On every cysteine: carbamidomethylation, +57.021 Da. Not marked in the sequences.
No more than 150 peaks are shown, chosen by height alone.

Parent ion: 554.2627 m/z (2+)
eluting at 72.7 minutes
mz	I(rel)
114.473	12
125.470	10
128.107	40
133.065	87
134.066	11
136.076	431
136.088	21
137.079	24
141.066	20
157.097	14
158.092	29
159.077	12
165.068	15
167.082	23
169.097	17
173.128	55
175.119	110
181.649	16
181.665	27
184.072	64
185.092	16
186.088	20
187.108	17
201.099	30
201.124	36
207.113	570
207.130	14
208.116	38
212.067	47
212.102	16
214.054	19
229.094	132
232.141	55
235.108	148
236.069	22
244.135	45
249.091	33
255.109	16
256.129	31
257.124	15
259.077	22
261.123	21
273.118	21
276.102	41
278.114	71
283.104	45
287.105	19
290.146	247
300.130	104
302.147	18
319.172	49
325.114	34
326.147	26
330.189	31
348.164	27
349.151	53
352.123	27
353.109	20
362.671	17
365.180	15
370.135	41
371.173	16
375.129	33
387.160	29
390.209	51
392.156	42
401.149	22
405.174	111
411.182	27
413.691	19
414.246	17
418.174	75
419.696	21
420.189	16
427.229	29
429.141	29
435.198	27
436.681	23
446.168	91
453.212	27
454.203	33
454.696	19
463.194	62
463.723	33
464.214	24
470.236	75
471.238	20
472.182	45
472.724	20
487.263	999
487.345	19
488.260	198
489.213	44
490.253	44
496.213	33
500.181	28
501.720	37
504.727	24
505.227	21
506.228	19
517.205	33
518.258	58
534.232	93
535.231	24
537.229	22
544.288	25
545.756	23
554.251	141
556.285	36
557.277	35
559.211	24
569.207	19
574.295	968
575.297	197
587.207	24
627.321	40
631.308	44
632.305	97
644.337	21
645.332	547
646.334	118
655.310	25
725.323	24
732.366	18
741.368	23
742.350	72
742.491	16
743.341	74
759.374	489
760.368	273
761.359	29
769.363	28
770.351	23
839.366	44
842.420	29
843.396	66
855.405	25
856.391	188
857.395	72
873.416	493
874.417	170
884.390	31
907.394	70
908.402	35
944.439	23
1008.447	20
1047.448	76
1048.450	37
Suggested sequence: AYNNASPASGR, 0.99
PTMs: none; Formula: C45H70N16O17; Calculated monoisotopic mass: 1106.5105 Da; Precursor mass error: +0.3 ppm; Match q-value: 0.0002; Species: Mycobacterium tuberculosis; Measured neutral mass: 1106.511 Da
What each peak is: 487.263 y(5) | 574.295 y(6) | 207.113 a(2) | 645.332 y(7) | 873.416 y(9) | 759.374 y(8) | 136.076 imm. Y | 575.297 y(6) isotope | 856.391 y(9)-NH3 | 874.417 y(9) isotope | 235.108 b(2) | 229.094 int(NN) | 646.334 y(7) isotope | 175.119 y(1) | 300.130 int(NNA) | 534.232 b(5) | 446.168 b(4)-NH3 | 470.236 y(5)-NH3 | 742.350 y(8)-NH3 | 857.395 y(9)-NH3 isotope | 278.114 int(YN) | 463.194 b(4) | 232.141 y(2) | 349.151 b(3) | 390.209 y(4) | 319.172 y(3) | 244.135 y(5)++ | 392.156 int(YNN) | 627.321 y(7)-H2O | 208.116 a(2) isotope | 556.285 y(6)-H2O | 517.205 b(5)-NH3 | 256.129 int(ASP) | 201.099 int(NN-CO) | 387.160 int(NNAS) | 158.092 y(1)-NH3 | 435.198 a(4) | 855.405 y(9)-H2O | 535.231 b(5) isotope | 137.079 imm. Y isotope | 741.368 y(8)-H2O | 167.082 int(SP-H2O) | 273.118 int(NAS) | 141.066 int(AS-H2O) | 186.088 int(NA) | 471.238 y(5)-NH3 isotope | 302.147 y(3)-NH3 | 169.097 int(PA) | 185.092 int(SP) | 255.109 int(NAS-H2O) | 157.097 int(SP-CO) | 159.077 int(AS)

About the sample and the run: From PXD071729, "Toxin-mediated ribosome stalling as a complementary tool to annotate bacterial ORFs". Organism of origin: Mycobacterium tuberculosis H37Rv. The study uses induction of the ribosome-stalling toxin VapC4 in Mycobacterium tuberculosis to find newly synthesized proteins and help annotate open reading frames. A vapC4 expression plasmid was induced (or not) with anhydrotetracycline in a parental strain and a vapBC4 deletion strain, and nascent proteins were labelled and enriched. The protease used was trypsin. The spectra were recorded on Orbitrap Eclipse.